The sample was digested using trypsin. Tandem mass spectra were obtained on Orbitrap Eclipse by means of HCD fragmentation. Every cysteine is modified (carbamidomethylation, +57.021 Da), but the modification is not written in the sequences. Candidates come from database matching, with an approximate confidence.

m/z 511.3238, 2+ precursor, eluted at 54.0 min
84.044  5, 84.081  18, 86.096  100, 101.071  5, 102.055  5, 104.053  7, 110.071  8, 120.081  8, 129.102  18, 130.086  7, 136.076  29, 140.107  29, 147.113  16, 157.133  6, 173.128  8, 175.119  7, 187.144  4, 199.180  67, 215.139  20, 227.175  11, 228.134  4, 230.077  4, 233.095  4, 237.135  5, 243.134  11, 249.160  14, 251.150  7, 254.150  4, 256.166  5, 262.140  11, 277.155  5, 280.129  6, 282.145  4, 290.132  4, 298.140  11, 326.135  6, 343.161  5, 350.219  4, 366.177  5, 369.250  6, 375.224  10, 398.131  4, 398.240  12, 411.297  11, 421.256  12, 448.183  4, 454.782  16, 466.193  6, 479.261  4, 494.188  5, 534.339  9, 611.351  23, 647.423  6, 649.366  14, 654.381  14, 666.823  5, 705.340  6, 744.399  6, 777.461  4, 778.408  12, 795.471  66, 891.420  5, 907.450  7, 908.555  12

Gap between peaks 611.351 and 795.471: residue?
Peak-to-peak difference 184.120; matches lysine (K) with propionylation, residue mass 184.121.

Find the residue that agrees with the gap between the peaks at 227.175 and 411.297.
For a gap of 184.122, the match is lysine (K) with propionylation, with residue mass 184.121.

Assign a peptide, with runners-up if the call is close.
LIK[Propionyl]VHLDK (prob. 0.90)

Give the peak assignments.
86.10: imm. L/I, 199.18: a2, 795.47: y6, 611.35: y5, 129.10: y1-H2O, 84.08: imm. K-NH3, 454.78: y7++, 147.11: y1, 421.26: internal K[Propionyl]VH, 398.24: y6++, 908.56: y7, 227.18: b2, 411.30: b3, 262.14: y2, 375.22: y3, 534.34: internal IK[Propionyl]VH, 110.07: imm. H, 251.15: internal HL, 130.09: y1-NH3, 647.42: b5, 366.18: internal HLD, 237.14: internal VH, 350.22: internal VHL, 777.46: y6-H2O

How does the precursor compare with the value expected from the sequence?
The mass error is -0.1 ppm, as the calculated m/z is 511.3239.